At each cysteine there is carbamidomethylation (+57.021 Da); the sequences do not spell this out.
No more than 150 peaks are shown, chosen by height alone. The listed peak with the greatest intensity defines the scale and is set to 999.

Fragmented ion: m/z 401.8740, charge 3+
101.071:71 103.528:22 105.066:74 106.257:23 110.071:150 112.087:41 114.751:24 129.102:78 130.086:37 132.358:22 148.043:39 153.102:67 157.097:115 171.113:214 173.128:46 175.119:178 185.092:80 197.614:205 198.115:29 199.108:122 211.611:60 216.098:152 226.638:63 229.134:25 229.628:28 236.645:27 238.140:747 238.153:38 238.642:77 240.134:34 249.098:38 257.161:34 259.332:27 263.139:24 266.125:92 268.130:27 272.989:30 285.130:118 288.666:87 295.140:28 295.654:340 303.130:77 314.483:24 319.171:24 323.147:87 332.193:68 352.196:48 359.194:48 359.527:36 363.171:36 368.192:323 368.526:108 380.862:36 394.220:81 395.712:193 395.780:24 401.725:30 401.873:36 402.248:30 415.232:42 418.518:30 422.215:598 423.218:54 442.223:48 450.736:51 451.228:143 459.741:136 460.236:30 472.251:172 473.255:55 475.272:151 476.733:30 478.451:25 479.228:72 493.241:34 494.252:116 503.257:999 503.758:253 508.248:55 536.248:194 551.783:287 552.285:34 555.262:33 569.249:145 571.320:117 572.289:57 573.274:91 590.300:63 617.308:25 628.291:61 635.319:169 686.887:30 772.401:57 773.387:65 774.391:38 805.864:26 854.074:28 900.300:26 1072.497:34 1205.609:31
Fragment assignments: 175.119 y(1), 475.272 y(4), 238.140 y(4) 2+, 590.300 y(5), 295.654 y(5) 2+, 352.196 y(6) 2+, 395.712 y(7) 2+, 459.741 y(8) 2+, 503.257 y(9) 2+, 551.783 y(10) 2+, 368.192 y(10) 3+, 199.108 b(2), 229.134 y(4)-H2O 2+, 229.628 y(4)-NH3 2+, 572.289 y(5)-H2O, 573.274 y(5)-NH3, 772.401 y(7)-H2O, 773.387 y(7)-NH3, 450.736 y(8)-H2O 2+, 451.228 y(8)-NH3 2+, 494.252 y(9)-H2O 2+, 268.130 b(3)-H2O, 171.113 a(2), 401.873 p 3+, 157.097 PS-CO internal, 185.092 PS internal, 216.098 SQ internal, 303.130 SQS internal, 628.291 PSQSLD internal, 101.071 imm Q, 112.087 imm R-NH3, 238.642 y(4) 2+ 13C, 368.526 y(10) 3+ 13C, 503.758 y(9) 2+ 13C, 552.285 y(10) 2+ 13C, 774.391 y(7)-NH3 13C
Match: TPSQSLDGSRR, probability 99%
Mods: none
Molecular formula: C47H82N18O19
Theoretical neutral mass: 1202.6004 Da
Precursor mass error: -0.2 ppm
Share of listed intensity explained: 58%
Cleavages seen: 8 of 10
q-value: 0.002

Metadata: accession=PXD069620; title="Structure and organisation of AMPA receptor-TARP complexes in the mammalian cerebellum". The biological source of the sample is Sus scrofa domesticus. Cleaved with trypsin. Peptides were fragmented with HCD and the spectra were recorded on Q Exactive Plus.